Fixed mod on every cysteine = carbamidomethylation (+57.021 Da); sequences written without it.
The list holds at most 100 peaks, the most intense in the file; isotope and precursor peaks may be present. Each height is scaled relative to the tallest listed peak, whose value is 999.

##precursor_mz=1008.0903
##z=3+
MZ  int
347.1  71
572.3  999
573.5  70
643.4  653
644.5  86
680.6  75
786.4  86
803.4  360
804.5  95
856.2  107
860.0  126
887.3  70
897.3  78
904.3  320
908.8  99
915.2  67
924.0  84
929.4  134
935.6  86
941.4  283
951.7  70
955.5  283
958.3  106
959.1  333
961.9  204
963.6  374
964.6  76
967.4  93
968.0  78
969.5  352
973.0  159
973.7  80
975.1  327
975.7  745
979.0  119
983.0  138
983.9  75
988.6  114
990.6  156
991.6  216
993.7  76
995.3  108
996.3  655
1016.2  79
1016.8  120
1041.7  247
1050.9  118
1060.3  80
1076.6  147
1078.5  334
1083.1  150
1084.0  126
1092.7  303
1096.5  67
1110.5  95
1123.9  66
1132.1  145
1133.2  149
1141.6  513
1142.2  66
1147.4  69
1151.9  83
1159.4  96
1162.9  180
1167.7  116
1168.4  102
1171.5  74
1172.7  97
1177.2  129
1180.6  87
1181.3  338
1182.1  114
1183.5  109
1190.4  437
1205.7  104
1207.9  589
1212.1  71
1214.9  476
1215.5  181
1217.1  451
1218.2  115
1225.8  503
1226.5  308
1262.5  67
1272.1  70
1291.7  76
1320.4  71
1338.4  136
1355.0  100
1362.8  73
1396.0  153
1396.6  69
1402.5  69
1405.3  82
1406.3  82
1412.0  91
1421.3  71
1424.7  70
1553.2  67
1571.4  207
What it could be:
#1 TVLS[Phospho]LFDEDEDKVEDESSTCAPQDGR - likely
#2 T[Phospho]VLSLFDEDEDKVEDESSTCAPQDGR - unlikely
The peaks do not settle the modification site.
Marked peaks (best match): 347.1 (y3); 572.3 (y5); 643.4 (y6); 803.4 (y7); 904.3 (y8); 991.6 (y9); 1078.5 (y10); 961.9 (y17^2); 1214.9 (y21^2); 1355.0 (y23^2); 1412.0 (y24^2); 973.0 (b16^2); 1016.8 (b17^2); 1060.3 (b18^2); 1110.5 (b19^2); 1190.4 (b20^2); 1226.5 (b21^2); 1396.0 (b24^2); 1424.7 (b25^2); 1362.8 (y24-H3PO4^2); 924.0 (b16-H3PO4^2); 1050.9 (b18-H2O^2); 1177.2 (b21-H3PO4^2); 1217.1 (b21-H2O^2); 786.4 (b13^2 or y7-NH3); 967.4 (b8-H2O or b17-H3PO4^2); 1141.6 (y20^2 or b20-H3PO4^2); 975.7 (parent-H3PO4^3); 573.5 (y5 iso1); 644.5 (y6 iso1); 804.5 (y7 iso1)

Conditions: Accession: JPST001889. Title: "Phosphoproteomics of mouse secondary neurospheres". The analysed material came from Mus musculus. Sample conditions: material: secondary neurospheres (neural stem cells). Digestion of the proteins employed trypsin. The mass spectrometer was LTQ Orbitrap. MS2 resolution: low (0.5 m/z tolerance).